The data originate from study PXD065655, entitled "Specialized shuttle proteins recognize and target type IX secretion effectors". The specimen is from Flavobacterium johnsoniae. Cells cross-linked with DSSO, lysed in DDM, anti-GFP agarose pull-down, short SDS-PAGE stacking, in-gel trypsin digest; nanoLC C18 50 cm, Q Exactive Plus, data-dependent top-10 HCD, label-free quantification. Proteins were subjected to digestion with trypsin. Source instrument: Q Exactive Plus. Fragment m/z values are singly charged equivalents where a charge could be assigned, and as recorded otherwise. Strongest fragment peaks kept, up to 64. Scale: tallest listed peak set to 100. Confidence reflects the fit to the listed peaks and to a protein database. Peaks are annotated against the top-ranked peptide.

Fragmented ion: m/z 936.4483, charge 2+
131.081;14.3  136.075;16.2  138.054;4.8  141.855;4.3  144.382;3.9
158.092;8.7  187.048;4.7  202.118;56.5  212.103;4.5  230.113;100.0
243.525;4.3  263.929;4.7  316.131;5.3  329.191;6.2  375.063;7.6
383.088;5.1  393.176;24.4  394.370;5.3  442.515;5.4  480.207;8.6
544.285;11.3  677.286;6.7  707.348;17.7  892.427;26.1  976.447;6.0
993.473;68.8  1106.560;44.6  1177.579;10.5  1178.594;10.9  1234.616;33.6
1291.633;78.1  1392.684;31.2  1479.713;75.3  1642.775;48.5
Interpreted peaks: 329.19: y_3+, 544.29: y_5+, 707.35: y_6+, 892.43: y_8+, 993.47: y_9+, 1106.56: y_10+, 1177.58: y_11+, 1234.62: y_12+, 1291.63: y_13+, 1392.68: y_14+, 1479.71: y_15+, 1642.78: y_16+, 230.11: b_2+, 393.18: b_3+, 480.21: b_4+, 158.09: y_1-NH3+, 976.45: y_9-NH3+, 212.10: b_2-H2O+, 677.29: b_7-H2O+, 131.08: a_1+, 202.12: a_2+, 136.08: Imm-Y
Peptide call: (cam)-TAYSTGGAITNAYTNGPR (prob. 0.60)